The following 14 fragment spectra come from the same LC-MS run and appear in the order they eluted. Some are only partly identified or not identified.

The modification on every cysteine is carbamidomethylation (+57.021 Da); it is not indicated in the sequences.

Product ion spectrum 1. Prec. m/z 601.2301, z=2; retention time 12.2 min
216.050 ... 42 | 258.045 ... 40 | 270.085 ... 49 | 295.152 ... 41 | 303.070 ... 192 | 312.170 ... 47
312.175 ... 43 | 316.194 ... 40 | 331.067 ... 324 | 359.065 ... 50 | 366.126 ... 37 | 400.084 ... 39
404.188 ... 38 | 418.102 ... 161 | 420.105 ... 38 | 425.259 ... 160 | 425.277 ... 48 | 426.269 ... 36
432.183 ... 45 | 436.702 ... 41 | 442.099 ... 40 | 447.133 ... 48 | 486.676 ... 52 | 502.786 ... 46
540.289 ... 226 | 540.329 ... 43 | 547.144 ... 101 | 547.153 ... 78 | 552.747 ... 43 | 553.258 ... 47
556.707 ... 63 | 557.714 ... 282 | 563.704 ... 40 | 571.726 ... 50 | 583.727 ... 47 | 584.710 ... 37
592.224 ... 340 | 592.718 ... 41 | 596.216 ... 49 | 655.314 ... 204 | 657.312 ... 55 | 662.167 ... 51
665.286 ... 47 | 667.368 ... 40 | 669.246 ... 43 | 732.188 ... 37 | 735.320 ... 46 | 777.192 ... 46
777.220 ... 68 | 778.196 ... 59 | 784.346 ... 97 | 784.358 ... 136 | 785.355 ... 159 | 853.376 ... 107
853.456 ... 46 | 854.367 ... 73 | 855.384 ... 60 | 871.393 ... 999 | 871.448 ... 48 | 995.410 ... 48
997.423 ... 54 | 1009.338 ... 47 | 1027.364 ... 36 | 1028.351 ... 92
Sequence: SY[Phospho]SEDDIHR
Probability: 99%
Order not shown by the fragments: H8-R9
Fragment annotation:
m/z 295.152: y2-17
m/z 303.070: a2
m/z 312.175: y2
m/z 331.067: b2
m/z 400.084: b3-18
m/z 418.102: b3
m/z 425.259: y3
m/z 447.133: int SEDD
m/z 540.289: y4
m/z 547.144: b4
m/z 557.714: y8^2
m/z 592.224: parent-18^2
m/z 592.718: parent-17^2
m/z 655.314: y5
m/z 662.167: b5
m/z 777.192: b6
m/z 784.358: y6
m/z 853.376: y7-18
m/z 854.367: y7-17
m/z 871.393: y7
m/z 1009.338: b8-18

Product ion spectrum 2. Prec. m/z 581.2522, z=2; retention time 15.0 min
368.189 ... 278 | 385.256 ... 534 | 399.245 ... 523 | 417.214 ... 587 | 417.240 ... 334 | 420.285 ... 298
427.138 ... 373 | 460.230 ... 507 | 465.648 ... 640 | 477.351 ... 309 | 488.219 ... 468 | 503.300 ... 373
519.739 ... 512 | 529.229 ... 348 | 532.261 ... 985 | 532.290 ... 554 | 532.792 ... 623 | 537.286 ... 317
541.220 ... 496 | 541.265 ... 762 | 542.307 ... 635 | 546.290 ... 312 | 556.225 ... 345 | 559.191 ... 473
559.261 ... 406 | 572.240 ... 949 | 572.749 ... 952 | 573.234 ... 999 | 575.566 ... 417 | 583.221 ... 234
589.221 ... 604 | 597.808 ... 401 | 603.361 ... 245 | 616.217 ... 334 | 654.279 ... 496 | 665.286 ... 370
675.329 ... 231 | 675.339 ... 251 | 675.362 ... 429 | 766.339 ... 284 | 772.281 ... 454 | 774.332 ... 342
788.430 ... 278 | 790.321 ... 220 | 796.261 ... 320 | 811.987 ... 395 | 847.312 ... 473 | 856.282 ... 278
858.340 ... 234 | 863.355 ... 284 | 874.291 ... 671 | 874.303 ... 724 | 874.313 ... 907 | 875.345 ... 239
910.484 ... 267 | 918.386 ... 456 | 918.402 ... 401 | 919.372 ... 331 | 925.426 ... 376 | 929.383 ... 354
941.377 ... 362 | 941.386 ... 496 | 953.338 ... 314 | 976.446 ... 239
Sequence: SRY[Phospho]EEELR
Probability: 60%
Other possibilities: S[Phospho]RYEEELR [35%]
Positional isomers that this scan does not fully resolve.
Fragment annotation for the leading candidate:
m/z 417.240: y3
m/z 529.229: y7-17^2
m/z 532.261: parent-98^2
m/z 546.290: y4
m/z 572.240: parent-18^2
m/z 616.217: b4
m/z 675.329: y5
m/z 856.282: b6-18
m/z 874.303: b6

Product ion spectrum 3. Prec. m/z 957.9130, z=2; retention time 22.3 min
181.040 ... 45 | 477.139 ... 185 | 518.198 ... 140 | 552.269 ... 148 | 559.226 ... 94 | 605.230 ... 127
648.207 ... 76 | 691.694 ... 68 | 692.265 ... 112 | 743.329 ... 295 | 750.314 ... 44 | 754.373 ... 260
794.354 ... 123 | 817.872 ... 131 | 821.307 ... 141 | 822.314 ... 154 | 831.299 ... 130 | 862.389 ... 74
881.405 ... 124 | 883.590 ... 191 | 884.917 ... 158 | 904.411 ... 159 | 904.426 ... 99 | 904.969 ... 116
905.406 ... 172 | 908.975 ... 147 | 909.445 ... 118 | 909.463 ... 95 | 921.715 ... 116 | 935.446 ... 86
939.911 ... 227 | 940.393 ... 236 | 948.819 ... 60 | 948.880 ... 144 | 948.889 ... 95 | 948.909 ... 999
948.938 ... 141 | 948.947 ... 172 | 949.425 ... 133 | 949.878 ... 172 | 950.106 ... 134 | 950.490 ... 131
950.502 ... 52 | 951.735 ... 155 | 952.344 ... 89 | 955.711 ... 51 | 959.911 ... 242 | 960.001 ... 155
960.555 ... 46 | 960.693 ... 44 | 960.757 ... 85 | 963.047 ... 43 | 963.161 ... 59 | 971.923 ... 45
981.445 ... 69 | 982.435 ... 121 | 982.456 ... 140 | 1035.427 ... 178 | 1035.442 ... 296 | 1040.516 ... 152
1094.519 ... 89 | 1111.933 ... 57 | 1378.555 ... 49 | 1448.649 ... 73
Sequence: EAEHLYHTLESSY[Phospho]QK
Probability: 99%
Order not shown by the fragments: E1-H4, L5-Y6, Y13-K15
Fragment annotation:
m/z 518.198: y3
m/z 605.230: y4
m/z 692.265: y5
m/z 743.329: b6
m/z 821.307: y6
m/z 862.389: b7-18
m/z 948.909: parent-18^2
m/z 981.445: b8
m/z 1035.442: y8
m/z 1094.519: b9
m/z 1448.649: y11

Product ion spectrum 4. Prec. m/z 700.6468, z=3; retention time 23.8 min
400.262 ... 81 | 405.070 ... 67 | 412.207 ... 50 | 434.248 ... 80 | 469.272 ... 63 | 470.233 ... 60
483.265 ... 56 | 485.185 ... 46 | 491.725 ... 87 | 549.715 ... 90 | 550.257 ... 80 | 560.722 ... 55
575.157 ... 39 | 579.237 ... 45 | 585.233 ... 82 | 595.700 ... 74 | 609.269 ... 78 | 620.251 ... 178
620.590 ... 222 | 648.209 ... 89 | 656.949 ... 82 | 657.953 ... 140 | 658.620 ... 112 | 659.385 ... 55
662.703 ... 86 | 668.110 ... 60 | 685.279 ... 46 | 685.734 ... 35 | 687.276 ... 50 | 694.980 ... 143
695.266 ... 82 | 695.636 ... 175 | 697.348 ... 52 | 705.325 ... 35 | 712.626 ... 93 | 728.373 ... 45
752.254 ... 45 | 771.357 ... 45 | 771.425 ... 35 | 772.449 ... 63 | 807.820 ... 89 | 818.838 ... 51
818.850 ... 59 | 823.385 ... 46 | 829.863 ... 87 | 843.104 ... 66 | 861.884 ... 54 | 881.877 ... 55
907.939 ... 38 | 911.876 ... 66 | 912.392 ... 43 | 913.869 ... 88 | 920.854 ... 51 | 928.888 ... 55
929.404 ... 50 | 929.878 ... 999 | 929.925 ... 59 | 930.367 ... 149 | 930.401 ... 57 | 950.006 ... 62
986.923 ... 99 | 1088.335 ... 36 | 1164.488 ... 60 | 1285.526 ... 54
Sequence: KLPEEEAECY[Phospho]FHSRPK
Probability: 90%
Order not shown by the fragments: P3-Y10, F11-S13, P15-K16
Fragment annotation:
m/z 400.262: y3
m/z 485.185: int PEEE
m/z 579.237: y8-17^2
m/z 620.251: y14^3
m/z 620.590: y14^3 iso1
m/z 657.953: y15^3
m/z 694.980: parent-17^3
m/z 771.425: y6
m/z 807.820: y12-18^2
m/z 920.854: y14-18^2
m/z 928.888: b14^2
m/z 929.878: y14^2
m/z 1285.526: y9-18

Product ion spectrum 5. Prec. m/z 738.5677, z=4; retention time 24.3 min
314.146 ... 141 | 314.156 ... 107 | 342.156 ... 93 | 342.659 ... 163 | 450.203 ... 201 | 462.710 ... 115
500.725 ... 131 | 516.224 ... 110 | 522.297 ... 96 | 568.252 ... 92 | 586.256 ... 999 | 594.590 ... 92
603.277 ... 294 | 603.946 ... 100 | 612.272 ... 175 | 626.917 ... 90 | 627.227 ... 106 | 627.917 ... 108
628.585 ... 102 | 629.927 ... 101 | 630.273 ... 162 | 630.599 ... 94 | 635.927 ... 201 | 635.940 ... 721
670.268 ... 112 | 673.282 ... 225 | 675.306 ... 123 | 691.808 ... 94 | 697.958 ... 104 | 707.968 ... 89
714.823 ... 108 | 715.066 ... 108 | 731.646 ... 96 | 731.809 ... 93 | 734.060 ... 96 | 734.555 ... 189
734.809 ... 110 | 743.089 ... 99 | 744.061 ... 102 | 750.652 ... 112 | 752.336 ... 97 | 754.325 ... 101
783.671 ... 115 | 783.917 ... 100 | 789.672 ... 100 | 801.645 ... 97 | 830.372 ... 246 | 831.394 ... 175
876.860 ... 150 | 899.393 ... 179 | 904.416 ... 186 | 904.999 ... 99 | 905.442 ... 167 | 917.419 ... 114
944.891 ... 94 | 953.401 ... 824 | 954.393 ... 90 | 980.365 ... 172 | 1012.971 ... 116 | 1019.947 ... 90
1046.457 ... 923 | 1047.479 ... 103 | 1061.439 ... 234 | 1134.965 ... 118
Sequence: RGEGDAPFSEPGTTS[Phospho]TQRPSS[Phospho]PETATK
Probability: 15%
Other possibilities: RGEGDAPFSEPGTTSTQRPS[Phospho]S[Phospho]PETATK [10%]; RGEGDAPFSEPGT[Phospho]TSTQRPSS[Phospho]PETATK [5%]; RGEGDAPFSEPGTT[Phospho]STQRPSS[Phospho]PETATK [5%]
Positional isomers that this scan does not fully resolve.
Fragment annotation for the leading candidate:
m/z 342.156: b7^2
m/z 450.203: b9-18^2
m/z 568.252: b6-18
m/z 586.256: b6
m/z 635.940: y17^3
m/z 691.808: y12^2
m/z 707.968: y19^3
m/z 734.060: parent-18^4
m/z 801.645: b22^3
m/z 830.372: b8
m/z 899.393: b9-18
m/z 904.416: y17-98^2
m/z 917.419: b9
m/z 944.891: y17-17^2
m/z 953.401: y17^2
m/z 1046.457: b10
m/z 1061.439: y19^2
m/z 1134.965: y20^2

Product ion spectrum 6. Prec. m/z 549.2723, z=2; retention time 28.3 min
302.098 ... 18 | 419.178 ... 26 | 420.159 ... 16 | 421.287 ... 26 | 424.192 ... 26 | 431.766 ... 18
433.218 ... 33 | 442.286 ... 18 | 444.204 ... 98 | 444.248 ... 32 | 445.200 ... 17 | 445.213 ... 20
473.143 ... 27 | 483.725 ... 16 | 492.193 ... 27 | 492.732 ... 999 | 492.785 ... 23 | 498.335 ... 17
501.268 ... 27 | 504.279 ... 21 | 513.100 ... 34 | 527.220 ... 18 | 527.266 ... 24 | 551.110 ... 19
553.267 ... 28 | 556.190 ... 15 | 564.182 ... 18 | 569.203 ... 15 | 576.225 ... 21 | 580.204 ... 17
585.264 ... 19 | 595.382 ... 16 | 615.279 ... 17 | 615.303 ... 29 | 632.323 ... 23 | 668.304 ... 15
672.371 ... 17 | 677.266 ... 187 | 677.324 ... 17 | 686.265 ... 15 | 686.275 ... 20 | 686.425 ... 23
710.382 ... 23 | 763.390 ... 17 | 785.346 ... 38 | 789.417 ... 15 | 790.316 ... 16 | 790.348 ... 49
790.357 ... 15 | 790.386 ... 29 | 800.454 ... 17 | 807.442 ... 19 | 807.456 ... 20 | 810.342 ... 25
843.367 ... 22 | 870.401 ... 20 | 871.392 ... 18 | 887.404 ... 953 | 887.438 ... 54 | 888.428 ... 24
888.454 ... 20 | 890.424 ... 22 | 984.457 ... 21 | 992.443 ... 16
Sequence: LPPITY[Phospho]TGR
Probability: 99%
Order not shown by the fragments: Y6-R9
Fragment annotation:
m/z 421.287: b4
m/z 444.204: y7^2
m/z 483.725: y8-18^2
m/z 492.732: y8^2
m/z 576.225: y4
m/z 677.266: y5
m/z 790.348: y6
m/z 887.404: y7
m/z 984.457: y8

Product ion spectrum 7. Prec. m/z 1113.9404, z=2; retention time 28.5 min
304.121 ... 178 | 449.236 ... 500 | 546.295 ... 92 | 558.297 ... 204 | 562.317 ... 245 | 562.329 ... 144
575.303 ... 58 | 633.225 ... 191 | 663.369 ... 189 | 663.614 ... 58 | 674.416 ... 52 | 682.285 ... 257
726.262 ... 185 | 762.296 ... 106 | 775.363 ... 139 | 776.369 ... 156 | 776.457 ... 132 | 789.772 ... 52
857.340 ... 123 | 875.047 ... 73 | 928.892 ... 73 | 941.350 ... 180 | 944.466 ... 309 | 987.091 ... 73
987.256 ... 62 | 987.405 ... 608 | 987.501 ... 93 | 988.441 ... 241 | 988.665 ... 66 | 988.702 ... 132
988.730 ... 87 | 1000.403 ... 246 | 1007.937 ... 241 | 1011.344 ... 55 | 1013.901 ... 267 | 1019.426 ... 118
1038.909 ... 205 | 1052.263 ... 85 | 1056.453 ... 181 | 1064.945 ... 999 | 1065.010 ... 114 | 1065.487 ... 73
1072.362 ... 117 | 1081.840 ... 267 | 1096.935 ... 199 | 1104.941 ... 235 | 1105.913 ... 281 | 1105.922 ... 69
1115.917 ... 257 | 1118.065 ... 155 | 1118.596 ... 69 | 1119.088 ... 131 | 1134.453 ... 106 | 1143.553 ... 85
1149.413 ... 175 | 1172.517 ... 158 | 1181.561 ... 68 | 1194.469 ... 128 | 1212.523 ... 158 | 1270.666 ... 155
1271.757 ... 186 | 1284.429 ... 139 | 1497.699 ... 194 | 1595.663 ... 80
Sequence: NSADDEELT[Phospho]NDS[Phospho]LTLSQSK
Probability: 95%
Order not shown by the fragments: N1-E6, E7-T9, N10-D11, S16-K19
Fragment annotation:
m/z 449.236: y4
m/z 562.317: y5
m/z 663.369: y6
m/z 776.457: y7
m/z 928.892: y16-98^2
m/z 1007.937: y18-98^2
m/z 1064.945: parent-98^2
m/z 1104.941: parent-18^2
m/z 1172.517: y10
m/z 1284.429: b11
m/z 1497.699: y13-98
m/z 1595.663: y13

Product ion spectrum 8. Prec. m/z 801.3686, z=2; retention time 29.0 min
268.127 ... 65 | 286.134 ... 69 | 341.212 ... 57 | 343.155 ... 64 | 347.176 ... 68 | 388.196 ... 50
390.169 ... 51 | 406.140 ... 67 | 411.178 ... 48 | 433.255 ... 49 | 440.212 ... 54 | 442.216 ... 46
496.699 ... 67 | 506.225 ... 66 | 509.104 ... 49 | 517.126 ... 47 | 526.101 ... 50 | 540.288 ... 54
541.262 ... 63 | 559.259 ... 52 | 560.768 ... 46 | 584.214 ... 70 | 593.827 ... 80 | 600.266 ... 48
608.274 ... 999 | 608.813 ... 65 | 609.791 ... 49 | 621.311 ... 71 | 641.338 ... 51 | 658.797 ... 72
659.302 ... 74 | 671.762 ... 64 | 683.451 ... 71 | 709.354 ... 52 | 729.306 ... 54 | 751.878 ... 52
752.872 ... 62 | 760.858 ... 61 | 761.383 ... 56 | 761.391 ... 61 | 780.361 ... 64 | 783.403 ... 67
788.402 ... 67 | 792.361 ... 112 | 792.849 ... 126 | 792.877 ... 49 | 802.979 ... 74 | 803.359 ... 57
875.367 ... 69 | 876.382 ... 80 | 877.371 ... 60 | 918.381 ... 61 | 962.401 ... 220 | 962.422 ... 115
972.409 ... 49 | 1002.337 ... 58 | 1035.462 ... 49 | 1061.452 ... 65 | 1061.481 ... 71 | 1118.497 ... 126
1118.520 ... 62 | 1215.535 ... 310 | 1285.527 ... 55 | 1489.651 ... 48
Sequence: LGDTPGVSY[Phospho]SDIAAR
Probability: 98%
Order not shown by the fragments: L1-D3, Y9-I12, A13-R15
Fragment annotation:
m/z 268.127: b3-18
m/z 541.262: b6
m/z 584.214: int PGVSY[Phospho]
m/z 608.274: y11^2
m/z 658.797: y12^2
m/z 659.302: y12^2 iso1
m/z 709.354: b8-18
m/z 792.361: parent-18^2
m/z 792.849: parent-17^2
m/z 875.367: y7
m/z 962.401: y8
m/z 1061.452: y9
m/z 1118.497: y10
m/z 1215.535: y11
m/z 1285.527: b12

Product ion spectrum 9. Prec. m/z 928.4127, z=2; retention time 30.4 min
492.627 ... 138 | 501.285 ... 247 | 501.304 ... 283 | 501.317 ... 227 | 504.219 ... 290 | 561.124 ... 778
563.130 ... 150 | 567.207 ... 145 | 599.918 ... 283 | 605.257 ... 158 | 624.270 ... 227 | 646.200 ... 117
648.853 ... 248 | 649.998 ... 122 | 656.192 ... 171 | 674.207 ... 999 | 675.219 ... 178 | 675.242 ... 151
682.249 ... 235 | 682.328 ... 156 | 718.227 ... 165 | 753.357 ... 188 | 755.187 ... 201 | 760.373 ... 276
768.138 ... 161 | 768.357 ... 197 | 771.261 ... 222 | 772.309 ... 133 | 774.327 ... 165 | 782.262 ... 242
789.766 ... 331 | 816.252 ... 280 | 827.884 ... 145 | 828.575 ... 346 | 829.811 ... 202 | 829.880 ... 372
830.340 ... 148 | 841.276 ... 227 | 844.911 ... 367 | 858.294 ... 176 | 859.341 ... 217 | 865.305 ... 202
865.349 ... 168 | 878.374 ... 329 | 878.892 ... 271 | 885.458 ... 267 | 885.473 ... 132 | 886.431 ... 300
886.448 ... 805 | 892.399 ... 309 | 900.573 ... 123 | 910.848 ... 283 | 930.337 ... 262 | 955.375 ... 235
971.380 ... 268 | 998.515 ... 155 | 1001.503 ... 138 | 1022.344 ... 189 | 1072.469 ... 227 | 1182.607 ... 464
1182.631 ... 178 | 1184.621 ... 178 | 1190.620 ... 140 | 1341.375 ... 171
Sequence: SDDY[Phospho]LPSIEQQPQQK
Probability: 90%
Order not shown by the fragments: S1-Y4, E9-K15
Fragment annotation:
m/z 561.124: b4
m/z 656.192: b5-18
m/z 674.207: b5
m/z 771.261: b6
m/z 858.294: b7
m/z 971.380: b8
m/z 998.515: y8
m/z 1182.607: y10

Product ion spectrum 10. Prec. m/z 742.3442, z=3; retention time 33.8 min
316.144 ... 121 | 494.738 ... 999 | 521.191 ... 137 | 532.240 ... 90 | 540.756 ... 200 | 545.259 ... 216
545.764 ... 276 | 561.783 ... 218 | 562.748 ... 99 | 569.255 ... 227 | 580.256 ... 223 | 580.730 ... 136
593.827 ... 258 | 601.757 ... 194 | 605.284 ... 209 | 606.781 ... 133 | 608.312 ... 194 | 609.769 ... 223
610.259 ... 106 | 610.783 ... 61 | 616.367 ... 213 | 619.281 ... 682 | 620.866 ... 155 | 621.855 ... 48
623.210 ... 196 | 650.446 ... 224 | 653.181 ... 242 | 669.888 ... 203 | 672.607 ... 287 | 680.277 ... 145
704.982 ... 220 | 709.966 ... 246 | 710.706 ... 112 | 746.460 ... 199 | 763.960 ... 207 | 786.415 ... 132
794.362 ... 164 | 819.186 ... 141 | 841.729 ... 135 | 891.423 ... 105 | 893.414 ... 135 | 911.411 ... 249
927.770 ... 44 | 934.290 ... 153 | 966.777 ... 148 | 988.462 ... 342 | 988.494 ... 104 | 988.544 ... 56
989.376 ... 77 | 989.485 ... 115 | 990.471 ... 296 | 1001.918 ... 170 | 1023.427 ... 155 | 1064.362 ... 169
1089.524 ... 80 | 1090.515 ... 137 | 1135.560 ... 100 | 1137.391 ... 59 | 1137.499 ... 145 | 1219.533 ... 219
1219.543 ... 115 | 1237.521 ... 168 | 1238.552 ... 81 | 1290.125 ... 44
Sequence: ARS[Phospho]VDALDDLTPPSTAESGSR
Probability: 90%
Order not shown by the fragments: A1-A6, L7-D9, S14-R21
Fragment annotation:
m/z 494.738: y10^2
m/z 545.259: y11^2
m/z 545.764: y11^2 iso1
m/z 619.281: b11^2
m/z 680.277: b6
m/z 794.362: y8
m/z 891.423: y9
m/z 988.462: y10
m/z 1023.427: b9
m/z 1089.524: y11
m/z 1219.533: b11-18

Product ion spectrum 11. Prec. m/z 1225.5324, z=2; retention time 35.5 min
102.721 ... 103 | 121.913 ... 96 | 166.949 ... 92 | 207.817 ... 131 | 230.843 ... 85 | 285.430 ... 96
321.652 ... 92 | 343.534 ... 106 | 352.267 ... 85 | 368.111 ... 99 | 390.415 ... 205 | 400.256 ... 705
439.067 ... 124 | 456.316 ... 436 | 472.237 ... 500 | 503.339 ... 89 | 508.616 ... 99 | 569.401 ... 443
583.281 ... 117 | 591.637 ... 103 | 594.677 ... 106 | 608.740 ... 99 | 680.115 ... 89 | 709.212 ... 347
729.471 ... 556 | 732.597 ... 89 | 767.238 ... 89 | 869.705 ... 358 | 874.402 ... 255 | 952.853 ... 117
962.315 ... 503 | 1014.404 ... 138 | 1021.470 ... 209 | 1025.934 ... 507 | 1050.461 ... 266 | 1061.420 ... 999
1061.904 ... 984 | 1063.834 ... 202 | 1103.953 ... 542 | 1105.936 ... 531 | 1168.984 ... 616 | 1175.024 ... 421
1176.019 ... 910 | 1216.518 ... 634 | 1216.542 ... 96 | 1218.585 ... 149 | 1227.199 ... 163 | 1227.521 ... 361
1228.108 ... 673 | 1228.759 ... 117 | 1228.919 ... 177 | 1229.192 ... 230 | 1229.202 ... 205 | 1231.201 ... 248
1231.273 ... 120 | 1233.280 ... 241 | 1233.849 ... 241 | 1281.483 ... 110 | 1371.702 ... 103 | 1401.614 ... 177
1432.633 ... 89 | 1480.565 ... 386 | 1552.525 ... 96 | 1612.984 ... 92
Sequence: KLDDSCSGSVTY[Phospho]SY[Phospho]SALIVPK
Probability: 65%
Other possibilities: KLDDSCSGSVTY[Phospho]SYS[Phospho]ALIVPK [10%]
Positional isomers that this scan does not fully resolve.
Fragment annotation for the leading candidate:
m/z 456.316: y4
m/z 472.237: b4
m/z 569.401: y5
m/z 1103.953: b19^2
m/z 1216.518: parent-18^2
m/z 1401.614: y11
m/z 1480.565: b13

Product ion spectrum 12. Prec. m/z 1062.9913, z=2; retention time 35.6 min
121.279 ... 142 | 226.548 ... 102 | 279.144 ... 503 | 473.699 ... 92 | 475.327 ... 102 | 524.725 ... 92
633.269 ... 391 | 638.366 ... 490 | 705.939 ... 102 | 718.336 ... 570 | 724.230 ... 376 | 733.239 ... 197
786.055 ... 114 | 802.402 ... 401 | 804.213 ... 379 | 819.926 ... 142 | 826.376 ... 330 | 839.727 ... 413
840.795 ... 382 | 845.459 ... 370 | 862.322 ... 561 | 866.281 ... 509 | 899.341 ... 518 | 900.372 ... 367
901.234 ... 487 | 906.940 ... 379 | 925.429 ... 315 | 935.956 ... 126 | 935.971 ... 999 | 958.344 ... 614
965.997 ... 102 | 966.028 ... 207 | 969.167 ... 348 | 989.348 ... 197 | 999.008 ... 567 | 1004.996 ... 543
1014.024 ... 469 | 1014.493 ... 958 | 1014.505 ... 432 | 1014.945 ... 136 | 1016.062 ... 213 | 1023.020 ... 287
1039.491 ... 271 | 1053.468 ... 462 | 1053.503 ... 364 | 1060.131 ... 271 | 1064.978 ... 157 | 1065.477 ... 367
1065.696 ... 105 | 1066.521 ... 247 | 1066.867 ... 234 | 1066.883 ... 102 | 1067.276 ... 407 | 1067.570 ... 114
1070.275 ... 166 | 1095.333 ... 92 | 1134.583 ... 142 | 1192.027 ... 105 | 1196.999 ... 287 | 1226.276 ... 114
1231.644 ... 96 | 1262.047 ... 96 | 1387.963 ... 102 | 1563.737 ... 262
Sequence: SS[Phospho]PPLRT[Phospho]PDVLESSGPAVR
Probability: 70%
Other possibilities: S[Phospho]SPPLRT[Phospho]PDVLESSGPAVR [10%]; S[Phospho]S[Phospho]PPLRTPDVLESSGPAVR [5%]
Positional isomers that this scan does not fully resolve.
Fragment annotation for the leading candidate:
m/z 802.402: y8
m/z 899.341: b7
m/z 935.971: y17^2
m/z 1563.737: y14

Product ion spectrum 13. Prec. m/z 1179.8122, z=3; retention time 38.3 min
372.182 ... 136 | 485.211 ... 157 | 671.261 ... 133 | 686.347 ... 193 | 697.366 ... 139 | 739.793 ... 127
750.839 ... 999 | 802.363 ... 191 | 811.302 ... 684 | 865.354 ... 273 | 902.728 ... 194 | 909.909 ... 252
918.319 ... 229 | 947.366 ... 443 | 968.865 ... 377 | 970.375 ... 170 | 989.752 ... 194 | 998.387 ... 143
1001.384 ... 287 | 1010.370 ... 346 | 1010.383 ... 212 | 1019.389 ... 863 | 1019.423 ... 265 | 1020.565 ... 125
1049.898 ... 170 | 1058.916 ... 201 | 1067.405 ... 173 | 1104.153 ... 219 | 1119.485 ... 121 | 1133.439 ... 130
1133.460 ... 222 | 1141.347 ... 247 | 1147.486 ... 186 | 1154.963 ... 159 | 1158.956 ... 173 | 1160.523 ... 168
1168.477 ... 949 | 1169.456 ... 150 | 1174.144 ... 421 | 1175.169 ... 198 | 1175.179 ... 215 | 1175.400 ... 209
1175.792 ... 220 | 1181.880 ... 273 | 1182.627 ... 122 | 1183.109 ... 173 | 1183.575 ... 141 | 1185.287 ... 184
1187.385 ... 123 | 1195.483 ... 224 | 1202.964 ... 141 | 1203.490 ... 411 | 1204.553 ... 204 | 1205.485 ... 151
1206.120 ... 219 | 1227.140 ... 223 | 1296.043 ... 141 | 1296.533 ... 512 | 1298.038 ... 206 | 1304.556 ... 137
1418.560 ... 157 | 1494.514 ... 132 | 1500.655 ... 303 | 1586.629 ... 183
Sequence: TEDSIRDY[Phospho]EDGMEVDTTPTVAGQFEDADVDH
Probability: 45%
Other possibilities: TEDS[Phospho]IRDYEDGMEVDTTPTVAGQFEDADVDH [5%]; T[Phospho]EDSIRDYEDGMEVDTTPTVAGQFEDADVDH [5%]
Positional isomers that this scan does not fully resolve.
Fragment annotation for the leading candidate:
m/z 671.261: y6
m/z 750.839: y14^2
m/z 811.302: b13^2
m/z 947.366: y8
m/z 968.865: b16^2
m/z 1010.383: b17-18^2
m/z 1019.389: b17^2
m/z 1058.916: b18-18^2
m/z 1158.956: b20-18^2
m/z 1174.144: parent-17^3
m/z 1203.490: y11
m/z 1296.043: b23^2
m/z 1418.560: y25^2
m/z 1500.655: y14

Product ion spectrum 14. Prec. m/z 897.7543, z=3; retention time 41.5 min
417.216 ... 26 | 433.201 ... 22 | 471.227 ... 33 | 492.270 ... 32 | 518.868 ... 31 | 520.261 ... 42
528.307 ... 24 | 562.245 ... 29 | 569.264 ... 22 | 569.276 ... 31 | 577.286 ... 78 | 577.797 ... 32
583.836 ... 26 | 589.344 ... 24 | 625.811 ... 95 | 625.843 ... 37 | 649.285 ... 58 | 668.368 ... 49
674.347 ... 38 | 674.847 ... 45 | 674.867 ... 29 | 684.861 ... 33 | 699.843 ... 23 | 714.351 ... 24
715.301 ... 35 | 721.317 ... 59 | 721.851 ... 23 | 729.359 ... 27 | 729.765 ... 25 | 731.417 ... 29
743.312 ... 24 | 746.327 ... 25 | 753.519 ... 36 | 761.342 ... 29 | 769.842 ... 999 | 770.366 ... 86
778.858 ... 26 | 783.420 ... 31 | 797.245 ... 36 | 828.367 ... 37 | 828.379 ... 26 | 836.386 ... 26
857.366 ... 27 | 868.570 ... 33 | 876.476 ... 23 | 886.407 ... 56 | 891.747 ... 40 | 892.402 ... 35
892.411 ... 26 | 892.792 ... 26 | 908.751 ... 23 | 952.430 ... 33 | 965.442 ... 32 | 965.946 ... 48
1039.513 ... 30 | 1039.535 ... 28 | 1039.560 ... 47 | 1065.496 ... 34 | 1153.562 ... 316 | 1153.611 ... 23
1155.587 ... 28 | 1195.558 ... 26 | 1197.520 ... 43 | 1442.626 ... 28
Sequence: LALPGHAESYNPPPEY[Phospho]LLSEEER
Probability: 90%
Order not shown by the fragments: L1-L3, P4-H6, A7-Y10, P14-L17, E21-R23
Fragment annotation:
m/z 433.201: y3
m/z 520.261: b10^2
m/z 562.245: y4
m/z 577.286: b11^2
m/z 589.344: b6
m/z 625.811: b12^2
m/z 649.285: y5
m/z 674.347: b13^2
m/z 674.847: b13^2 iso1
m/z 714.351: b14-17^2
m/z 721.317: y11^2
m/z 769.842: y12^2
m/z 778.858: b15-17^2
m/z 891.747: parent-18^3
m/z 965.442: b17^2
m/z 965.946: b17^2 iso1
m/z 1039.513: b10
m/z 1065.496: b19^2
m/z 1153.562: b11
m/z 1197.520: y20^2

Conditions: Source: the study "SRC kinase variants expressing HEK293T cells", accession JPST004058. Sample species: Homo sapiens. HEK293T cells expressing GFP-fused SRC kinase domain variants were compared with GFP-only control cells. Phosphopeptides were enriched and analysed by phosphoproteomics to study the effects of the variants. Sample details: strain: HEK293T; material: cell lysate; extract: TiO2 phosphopeptide enrichment. The peptides come from proteins digested with trypsin.